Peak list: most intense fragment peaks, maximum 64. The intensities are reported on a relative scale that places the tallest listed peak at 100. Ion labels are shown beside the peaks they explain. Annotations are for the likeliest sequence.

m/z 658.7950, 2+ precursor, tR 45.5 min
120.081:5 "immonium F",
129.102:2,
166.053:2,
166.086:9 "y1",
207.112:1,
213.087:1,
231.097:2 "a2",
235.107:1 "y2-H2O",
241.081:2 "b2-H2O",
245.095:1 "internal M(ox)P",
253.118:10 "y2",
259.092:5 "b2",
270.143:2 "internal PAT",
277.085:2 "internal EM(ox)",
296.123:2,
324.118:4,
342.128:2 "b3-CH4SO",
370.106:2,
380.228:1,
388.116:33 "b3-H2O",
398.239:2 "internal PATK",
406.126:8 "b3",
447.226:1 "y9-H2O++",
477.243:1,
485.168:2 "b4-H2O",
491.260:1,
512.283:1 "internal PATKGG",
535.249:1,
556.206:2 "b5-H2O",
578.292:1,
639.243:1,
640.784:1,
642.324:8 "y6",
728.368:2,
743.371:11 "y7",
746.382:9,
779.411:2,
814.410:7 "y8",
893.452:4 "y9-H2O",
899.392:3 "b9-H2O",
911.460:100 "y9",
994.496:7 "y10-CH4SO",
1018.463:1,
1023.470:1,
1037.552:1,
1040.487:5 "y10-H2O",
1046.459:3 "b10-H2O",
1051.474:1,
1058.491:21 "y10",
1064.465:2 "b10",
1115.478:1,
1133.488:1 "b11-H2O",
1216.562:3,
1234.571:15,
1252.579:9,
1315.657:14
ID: EEM(ox)PATKGGFSF [99%]
Molecular formula: C58H85N13O20S
Monoisotopic mass: 1315.5755 Da
Mass error: -0.0 ppm
Explained intensity: 76%
Backbone bonds with an ion: 7 of 11
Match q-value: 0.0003
Organism: Homo sapiens
Neutral mass: 1315.575 Da
Order not shown by the fragments: K7-F10

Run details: The sample was obtained from Homo sapiens. The sample: strain: C8166; material: T cell line cells; treatment: HIV-1 IIIB infection; extract: HLA class I-bound peptides (W6/32 immunoprecipitation). Proteolytic digestion was not part of the sample preparation. The spectra were recorded on Orbitrap Fusion Lumos.